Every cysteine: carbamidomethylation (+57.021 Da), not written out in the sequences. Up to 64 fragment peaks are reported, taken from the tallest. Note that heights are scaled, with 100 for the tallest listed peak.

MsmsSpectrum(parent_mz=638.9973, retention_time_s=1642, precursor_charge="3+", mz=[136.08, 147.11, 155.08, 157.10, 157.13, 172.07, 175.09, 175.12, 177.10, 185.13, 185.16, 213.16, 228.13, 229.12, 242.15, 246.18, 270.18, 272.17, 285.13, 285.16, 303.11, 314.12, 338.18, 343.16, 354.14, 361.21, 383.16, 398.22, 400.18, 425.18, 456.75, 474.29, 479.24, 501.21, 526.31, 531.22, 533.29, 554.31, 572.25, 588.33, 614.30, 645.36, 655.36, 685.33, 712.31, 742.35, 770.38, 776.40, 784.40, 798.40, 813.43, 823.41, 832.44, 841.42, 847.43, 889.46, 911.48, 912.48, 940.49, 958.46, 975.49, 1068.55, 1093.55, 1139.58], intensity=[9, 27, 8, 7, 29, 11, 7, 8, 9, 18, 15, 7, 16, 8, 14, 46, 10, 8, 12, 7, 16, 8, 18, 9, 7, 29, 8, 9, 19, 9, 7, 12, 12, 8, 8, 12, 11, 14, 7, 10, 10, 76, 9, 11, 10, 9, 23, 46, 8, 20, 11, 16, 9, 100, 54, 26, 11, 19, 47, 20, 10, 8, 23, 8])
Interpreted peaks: 147.11 is y1+; 246.18 is y2+; 361.21 is y3+; 474.29 is y4+; 588.33 is y5+; 645.36 is y6+; 776.40 is y7+; 847.43 is y8+; 975.49 is y9+; 823.41 is y15++; 157.10 is b2+; 270.18 is b3+; 554.31 is b5+; 655.36 is b6+; 770.38 is b7+; 841.42 is b8+; 940.49 is b9+; 1068.55 is b10+; 1139.58 is b11+; 958.46 is y9-NH3+; 479.24 is y9-H2O++; 526.31 is a5+; 813.43 is a8+; 172.07 is internal GN; 185.16 is internal VI-CO; 213.16 is internal VI; 228.13 is internal VQ; 229.12 is internal LD; 285.13 is internal FH; 285.16 is internal GNL; 303.11 is internal MGN; 343.16 is internal NLD; 354.14 is internal HTD; 398.22 is internal IFH; 400.18 is internal GNLD; 425.18 is internal HTDA; 501.21 is internal FHTD
Plausible peptides:
1. GVIFHTDAVQAMGNLDVK: near certain, 99%
Mods: none; Chemical formula: C84H135N23O26S; Explained intensity: 69%; Bond coverage: 15 of 17; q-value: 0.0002; Protein match: Cysteine desulfurase IscS (iscS1, L7VQR6); Species: Thermoclostridium stercorarium; Neutral mass: 1913.970 Da

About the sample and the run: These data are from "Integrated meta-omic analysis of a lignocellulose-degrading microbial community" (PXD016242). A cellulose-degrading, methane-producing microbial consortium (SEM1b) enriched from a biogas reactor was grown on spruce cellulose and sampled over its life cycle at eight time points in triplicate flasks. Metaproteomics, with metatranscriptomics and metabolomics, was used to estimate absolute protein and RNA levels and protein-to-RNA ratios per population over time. The sample: organism: SEM1b microbial consortium (Ruminiclostridium thermocellum, Coprothermobacter proteolyticus, Methanothermobacter thermautotrophicus and others); material: cells from culture; medium: spruce cellulose medium; time: 13 h. Enzymatic digestion was performed using trypsin. Instrument: Q Exactive, HCD.